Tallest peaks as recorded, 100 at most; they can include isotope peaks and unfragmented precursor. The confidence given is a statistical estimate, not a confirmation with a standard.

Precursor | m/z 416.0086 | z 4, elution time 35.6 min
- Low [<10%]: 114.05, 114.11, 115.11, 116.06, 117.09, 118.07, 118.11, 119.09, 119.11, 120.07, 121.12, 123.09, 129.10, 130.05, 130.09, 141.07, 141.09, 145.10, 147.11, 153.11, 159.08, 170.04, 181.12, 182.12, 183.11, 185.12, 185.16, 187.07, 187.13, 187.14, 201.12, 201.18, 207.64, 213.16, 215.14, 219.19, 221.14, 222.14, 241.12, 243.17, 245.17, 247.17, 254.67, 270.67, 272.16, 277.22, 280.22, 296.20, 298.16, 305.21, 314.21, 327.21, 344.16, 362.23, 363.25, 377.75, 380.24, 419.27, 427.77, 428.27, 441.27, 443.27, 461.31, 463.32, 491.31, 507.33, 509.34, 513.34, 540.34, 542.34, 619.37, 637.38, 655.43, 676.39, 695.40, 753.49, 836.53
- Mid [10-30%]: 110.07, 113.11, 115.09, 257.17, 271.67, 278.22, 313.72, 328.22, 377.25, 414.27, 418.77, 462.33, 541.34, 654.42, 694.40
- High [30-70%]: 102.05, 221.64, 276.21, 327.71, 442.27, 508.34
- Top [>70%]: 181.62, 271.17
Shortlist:
* [+304.2054]-HVLVTLGE[+57.0215]K[+304.2054], probability 90%
Calculated mass: 1660.0133 Da
Precursor mass error: -4.8 ppm
Explained intensity: 53%
Protein: Myosin light chain 6B (MYL6B, A0A8C2SGM8)
Order not fixed by the main ion series: E8-K9
Peak labels:
immonium H 110.07
reporter ion 113.11
reporter ion 114.11
reporter ion 115.11
reporter ion 118.11
reporter ion 119.11
reporter ion 121.12
VT-H2O internal 183.11
VL-CO internal 185.16
TL-CO internal 187.14
VT internal 201.12
VL internal 213.16
TL internal 215.14
b(1)^2 221.64
b(1)^2 M+1 222.14
b(2)^2 271.17
b(2)^2 M+1 271.67
TLG internal 272.16
whole tag 305.21
b(3)^2 327.71
b(3)^2 M+1 328.22
b(4)^2 377.25
b(4)^2 M+1 377.75
a(1) 414.27
b(5)-H2O^2 418.77
b(5)-H2O^2 M+1 419.27
b(5)^2 427.77
b(5)^2 M+1 428.27
b(1) 442.27
b(1) M+1 443.27
a(2) 513.34
b(2) 541.34
b(2) M+1 542.34
y(2)-H2O 619.37
y(2) 637.38
b(3) 654.42
b(3) M+1 655.43
y(3)-H2O 676.39
y(3) 694.40
y(3) M+1 695.40
b(4) 753.49
b(5)-H2O 836.53

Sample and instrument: Sampled organism(s): Capra hircus. Sample details: strain: Anhui white goat; material: ovary; itraq mix: prepubertal and pubertal ovaries. Proteins were digested with trypsin. Acquisition instrument: Q Exactive HF.